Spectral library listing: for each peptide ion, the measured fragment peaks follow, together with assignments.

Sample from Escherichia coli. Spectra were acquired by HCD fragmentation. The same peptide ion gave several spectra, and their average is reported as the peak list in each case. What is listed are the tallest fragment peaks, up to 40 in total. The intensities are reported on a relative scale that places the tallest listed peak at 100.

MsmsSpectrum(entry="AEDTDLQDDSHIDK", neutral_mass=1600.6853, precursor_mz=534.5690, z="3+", ions=[
    (120.081, 11),
    (129.102, 31, "y1-H2O"),
    (130.086, 15, "y1-NH3"),
    (132.077, 19),
    (144.065, 17),
    (147.113, 17, "y1"),
    (155.081, 39),
    (158.092, 9),
    (171.076, 9),
    (173.092, 100, "a2"),
    (175.119, 36),
    (181.061, 8),
    (189.087, 22),
    (199.071, 44),
    (201.087, 40, "b2"),
    (201.123, 27),
    (225.098, 14),
    (226.082, 16),
    (227.066, 13),
    (243.109, 29),
    (251.150, 8),
    (262.139, 21, "y2"),
    (314.098, 31, "internal-DTD-H2O"),
    (332.108, 27, "internal-DTD"),
    (375.227, 10, "y3"),
    (419.222, 50),
    (455.151, 14, "internal-DDSH"),
    (470.705, 9, "y8-NH3++"),
    (512.282, 9, "y4"),
    (538.188, 10),
    (566.183, 13),
    (585.335, 36),
    (599.314, 13, "y5"),
    (713.394, 15),
    (714.339, 8, "y6"),
    (826.476, 20),
    (829.368, 22, "y7"),
    (939.421, 10, "y8-H2O"),
    (940.411, 27),
    (957.426, 11, "y8")
])
Assignment confidence: 0.99